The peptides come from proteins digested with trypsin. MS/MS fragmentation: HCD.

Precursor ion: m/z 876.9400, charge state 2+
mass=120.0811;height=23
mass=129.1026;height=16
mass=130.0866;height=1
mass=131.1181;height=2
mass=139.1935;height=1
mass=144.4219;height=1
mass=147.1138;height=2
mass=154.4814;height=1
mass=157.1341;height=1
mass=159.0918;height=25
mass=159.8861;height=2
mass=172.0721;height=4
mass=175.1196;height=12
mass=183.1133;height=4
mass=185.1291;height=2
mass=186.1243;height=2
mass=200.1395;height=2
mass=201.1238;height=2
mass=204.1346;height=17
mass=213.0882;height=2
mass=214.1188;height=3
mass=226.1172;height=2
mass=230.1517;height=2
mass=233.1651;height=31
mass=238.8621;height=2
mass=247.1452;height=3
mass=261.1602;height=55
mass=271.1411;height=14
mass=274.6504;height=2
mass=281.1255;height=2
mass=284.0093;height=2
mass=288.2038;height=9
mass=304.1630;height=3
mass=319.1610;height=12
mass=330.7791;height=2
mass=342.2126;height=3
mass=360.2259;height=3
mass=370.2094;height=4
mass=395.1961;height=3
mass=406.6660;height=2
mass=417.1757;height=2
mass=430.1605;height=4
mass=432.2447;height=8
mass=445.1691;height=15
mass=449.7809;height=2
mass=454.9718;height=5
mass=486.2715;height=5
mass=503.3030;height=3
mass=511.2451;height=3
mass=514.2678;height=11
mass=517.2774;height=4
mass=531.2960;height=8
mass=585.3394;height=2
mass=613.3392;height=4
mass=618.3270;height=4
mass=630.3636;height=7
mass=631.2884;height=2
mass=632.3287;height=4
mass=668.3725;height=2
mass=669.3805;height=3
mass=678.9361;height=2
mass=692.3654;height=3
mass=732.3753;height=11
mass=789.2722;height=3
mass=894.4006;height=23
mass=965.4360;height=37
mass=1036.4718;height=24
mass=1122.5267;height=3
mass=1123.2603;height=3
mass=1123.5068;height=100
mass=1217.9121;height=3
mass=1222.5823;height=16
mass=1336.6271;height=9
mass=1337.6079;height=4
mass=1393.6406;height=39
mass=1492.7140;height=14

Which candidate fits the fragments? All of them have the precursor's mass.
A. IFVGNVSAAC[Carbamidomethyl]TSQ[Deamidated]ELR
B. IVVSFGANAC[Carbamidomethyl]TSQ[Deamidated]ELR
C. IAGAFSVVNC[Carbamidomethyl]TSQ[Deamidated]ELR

A, that is, IFVGNVSAAC[Carbamidomethyl]TSQ[Deamidated]ELR. Matched b and y ions stand at 14 for A, 5 for B and 5 for C.

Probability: 0.90
What each peak is: 120.0811 -> imm(F) | 172.0721 -> int(GN) | 175.1196 -> y1 | 186.1243 -> int(NV-CO) | 214.1188 -> int(NV) | 233.1651 -> a2 | 247.1452 -> int(FV) | 261.1602 -> b2 | 271.1411 -> int(VGN) | 288.2038 -> y2 | 360.2259 -> b3 | 370.2094 -> int(VGNV) | 514.2678 -> b5-NH3 | 531.2960 -> b5 | 613.3392 -> b6-NH3 | 630.3636 -> b6 | 894.4006 -> y7 | 965.4360 -> y8 | 1036.4718 -> y9 | 1123.5068 -> y10 | 1222.5823 -> y11 | 1336.6271 -> b13 | 1393.6406 -> y13 | 1492.7140 -> y14